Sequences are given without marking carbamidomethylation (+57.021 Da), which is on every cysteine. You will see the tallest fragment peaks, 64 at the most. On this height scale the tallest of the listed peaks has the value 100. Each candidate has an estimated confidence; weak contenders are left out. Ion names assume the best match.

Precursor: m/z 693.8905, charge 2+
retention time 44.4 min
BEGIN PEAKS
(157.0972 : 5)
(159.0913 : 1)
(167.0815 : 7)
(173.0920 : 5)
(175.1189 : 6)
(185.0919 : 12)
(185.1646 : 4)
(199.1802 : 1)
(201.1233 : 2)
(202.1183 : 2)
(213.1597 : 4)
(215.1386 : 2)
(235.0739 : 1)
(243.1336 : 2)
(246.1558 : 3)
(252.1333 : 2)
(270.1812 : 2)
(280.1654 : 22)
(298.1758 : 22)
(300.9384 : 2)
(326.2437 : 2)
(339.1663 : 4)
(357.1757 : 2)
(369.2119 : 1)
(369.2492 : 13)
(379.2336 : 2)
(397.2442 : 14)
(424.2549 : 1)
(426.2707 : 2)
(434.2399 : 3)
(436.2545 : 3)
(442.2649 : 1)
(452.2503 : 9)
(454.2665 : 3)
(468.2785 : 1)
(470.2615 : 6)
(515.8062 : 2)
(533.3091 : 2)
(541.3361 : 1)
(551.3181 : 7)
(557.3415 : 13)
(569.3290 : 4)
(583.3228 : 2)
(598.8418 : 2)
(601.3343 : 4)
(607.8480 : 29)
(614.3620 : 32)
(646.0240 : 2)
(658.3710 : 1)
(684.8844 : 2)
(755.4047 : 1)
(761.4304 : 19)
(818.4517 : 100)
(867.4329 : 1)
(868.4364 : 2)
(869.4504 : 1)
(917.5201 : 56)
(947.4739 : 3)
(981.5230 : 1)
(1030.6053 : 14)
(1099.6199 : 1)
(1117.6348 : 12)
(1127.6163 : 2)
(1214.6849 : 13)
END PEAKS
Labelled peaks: {"y1": 175.12, "y2": 246.16, "y4": 557.34, "y5": 614.36, "y6": 761.43, "y7": 818.45, "y8": 917.52, "y9": 1030.61, "y9++": 515.81, "y10": 1117.63, "y11": 1214.68, "y11++": 607.85, "y12++": 658.37, "b2": 173.09, "b4": 357.18, "b5": 470.26, "b6": 569.33, "y10-H2O": 1099.62, "y11-H2O++": 598.84, "b3-H2O": 252.13, "b4-H2O": 339.17, "b5-H2O": 452.25, "b6-H2O": 551.32, "b8-H2O": 755.40, "a5": 442.26, "a6": 541.34, "prec-H2O++": 684.88, "internal VG": 157.10, "internal PS-H2O": 167.08, "internal PS": 185.09, "internal LV-CO": 185.16, "internal SL": 201.12, "internal LV": 213.16, "internal LVG": 270.18, "internal PSL-H2O": 280.17, "internal PSL": 298.18, "internal GPK(hib)": 369.21, "internal PSLV": 397.24, "internal PSLVG": 454.27, "internal PSLVGF": 601.33}
Putative peptide: ATPSLVGFGPK(hib)AR
Est. probability: 0.90
Also possible: none
PTMs: hydroxyisobutyrylation on K11; Molecular formula: C63H103N17O18; Mass error: -0.2 ppm; Share of listed intensity explained: 89%; Bonds covered: 11 of 12; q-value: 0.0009; Measured neutral mass: 1385.766 Da

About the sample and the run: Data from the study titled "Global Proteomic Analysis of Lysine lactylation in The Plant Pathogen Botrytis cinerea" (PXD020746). Sample conditions: organism: Botrytis cinerea; strain: B05.10; material: mycelium; genotype: wild type; medium: YEPD; extract: anti-lactyllysine enriched tryptic peptides. The protein sample was treated with trypsin for digestion. Instrument = Q Exactive HF; fragmentation = HCD.